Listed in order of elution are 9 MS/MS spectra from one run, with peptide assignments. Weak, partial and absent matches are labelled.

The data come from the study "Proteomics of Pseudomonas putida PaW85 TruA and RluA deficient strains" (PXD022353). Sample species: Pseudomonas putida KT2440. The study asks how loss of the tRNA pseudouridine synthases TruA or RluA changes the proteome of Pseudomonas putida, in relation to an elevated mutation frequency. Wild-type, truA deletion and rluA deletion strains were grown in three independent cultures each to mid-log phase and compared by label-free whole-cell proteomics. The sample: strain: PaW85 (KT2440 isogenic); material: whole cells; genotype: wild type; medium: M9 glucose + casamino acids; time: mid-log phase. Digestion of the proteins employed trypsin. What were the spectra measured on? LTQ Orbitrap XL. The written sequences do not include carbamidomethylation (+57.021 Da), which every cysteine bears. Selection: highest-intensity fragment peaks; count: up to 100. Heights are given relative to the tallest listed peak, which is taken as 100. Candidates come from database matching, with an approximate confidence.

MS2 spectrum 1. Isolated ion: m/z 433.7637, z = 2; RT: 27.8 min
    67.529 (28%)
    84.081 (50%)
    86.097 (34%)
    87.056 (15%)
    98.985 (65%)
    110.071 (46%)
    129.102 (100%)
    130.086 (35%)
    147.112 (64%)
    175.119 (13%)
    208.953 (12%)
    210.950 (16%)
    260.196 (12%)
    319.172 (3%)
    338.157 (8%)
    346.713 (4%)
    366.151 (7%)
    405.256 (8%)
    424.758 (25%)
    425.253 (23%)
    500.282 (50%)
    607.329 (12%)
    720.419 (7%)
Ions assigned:
147.112 y1
260.196 y2
405.256 y7++
366.151 b4
607.329 b6
720.419 b7
129.102 y1-H2O
130.086 y1-NH3
87.056 a2
338.157 a4
424.758 precursor-H2O++
425.253 precursor-NH3++
84.081 imm. K-NH3
86.097 imm. L/I
110.071 imm. H
Best candidate: GGNHKLLK, 75%; else something else, 25%

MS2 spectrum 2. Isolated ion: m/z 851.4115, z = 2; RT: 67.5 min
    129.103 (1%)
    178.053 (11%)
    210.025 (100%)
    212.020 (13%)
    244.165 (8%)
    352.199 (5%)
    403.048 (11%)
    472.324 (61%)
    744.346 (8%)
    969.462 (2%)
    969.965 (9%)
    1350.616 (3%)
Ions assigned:
244.165 y2
1350.616 y12
744.346 y13++
352.199 b3
129.103 y1-H2O
Best candidate: TLHSAGQVHGCFYPK, 60%; else something else, 40%

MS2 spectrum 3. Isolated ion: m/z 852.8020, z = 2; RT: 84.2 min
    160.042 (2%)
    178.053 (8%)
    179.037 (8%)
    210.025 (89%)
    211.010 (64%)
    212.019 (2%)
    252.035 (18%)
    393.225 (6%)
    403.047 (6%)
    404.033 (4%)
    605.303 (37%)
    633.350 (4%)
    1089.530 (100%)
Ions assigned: none made
Best candidate: unassigned

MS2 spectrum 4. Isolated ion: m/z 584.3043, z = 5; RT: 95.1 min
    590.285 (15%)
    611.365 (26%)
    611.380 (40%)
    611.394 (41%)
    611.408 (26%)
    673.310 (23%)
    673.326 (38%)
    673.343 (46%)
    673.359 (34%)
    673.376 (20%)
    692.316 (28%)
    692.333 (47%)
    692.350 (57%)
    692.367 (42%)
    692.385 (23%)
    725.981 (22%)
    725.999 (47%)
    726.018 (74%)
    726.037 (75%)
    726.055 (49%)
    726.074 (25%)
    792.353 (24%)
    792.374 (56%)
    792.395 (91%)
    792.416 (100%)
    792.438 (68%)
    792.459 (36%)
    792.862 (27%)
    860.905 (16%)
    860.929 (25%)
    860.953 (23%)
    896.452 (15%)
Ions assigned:
590.285 y6
792.416 y15++
860.929 y16++
896.452 y17++
673.343 y19+++
692.350 y20+++
726.037 y21+++
611.394 b6
Best candidate: KLLAQGMTGPEAHPLSRPSQVEGEAASR, 60%; else something else, 40%

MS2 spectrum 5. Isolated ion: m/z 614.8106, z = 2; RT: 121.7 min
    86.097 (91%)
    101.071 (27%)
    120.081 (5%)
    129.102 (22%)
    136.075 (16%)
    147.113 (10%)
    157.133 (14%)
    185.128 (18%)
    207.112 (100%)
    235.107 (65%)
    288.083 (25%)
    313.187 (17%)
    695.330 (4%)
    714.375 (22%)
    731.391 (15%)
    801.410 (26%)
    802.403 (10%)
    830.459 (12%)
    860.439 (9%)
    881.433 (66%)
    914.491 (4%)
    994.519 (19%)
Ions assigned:
147.113 y1
695.330 y6
881.433 y8
994.519 y9
235.107 b2
129.102 y1-H2O
207.112 a2
86.097 imm. L/I
101.071 imm. Q
120.081 imm. F
136.075 imm. Y
Best candidate: SFISVQYAADK, 75%; else something else, 25%

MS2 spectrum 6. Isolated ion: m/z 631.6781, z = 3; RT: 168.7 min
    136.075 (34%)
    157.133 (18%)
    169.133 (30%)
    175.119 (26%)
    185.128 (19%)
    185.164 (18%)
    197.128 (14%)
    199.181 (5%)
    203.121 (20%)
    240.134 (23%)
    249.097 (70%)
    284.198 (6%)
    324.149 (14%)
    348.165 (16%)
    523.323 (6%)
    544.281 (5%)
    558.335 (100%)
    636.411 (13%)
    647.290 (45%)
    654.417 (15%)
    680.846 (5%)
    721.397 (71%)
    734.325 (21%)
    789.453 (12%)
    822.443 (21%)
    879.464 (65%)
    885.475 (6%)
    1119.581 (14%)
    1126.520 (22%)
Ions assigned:
175.119 y1
558.335 y5
721.397 y6
822.443 y7
879.464 y8
1126.520 y10
654.417 b6
240.134 b2-H2O
523.323 b5-H2O
636.411 b6-H2O
284.198 internal GLI
136.075 imm. Y
Best candidate: EKGLILLSCGTYGNVLR, 90%
Formula: C83H141N23O25S
Intensity explained: 55%
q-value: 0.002
Source protein: 5-aminovalerate aminotransferase DavT (davT, Q88RB9)
Organism: Pseudomonas putida

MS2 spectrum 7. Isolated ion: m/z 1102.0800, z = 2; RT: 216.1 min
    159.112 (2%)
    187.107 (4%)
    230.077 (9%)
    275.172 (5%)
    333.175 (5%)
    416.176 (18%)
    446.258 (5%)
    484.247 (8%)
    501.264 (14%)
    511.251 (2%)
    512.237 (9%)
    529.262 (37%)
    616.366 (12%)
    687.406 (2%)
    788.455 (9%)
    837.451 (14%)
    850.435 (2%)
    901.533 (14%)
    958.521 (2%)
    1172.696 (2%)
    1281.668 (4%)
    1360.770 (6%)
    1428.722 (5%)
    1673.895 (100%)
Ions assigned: none made
Best candidate: not identified

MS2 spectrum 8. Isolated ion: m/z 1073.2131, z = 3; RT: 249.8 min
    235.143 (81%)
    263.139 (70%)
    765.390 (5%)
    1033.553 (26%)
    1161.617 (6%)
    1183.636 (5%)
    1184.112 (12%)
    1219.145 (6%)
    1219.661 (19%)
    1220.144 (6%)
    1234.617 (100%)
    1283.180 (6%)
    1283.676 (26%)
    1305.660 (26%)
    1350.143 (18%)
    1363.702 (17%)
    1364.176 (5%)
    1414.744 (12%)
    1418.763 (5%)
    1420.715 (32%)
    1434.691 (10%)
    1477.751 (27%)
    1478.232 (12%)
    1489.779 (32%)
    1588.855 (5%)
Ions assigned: none made
Best candidate: no confident match

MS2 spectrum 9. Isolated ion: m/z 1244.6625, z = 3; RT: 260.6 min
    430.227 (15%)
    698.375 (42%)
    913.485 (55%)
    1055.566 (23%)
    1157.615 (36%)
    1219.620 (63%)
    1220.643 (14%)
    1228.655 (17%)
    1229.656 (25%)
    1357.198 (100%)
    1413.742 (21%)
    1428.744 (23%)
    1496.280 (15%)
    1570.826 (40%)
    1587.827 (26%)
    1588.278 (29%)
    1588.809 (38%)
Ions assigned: none made
Best candidate: no reliable match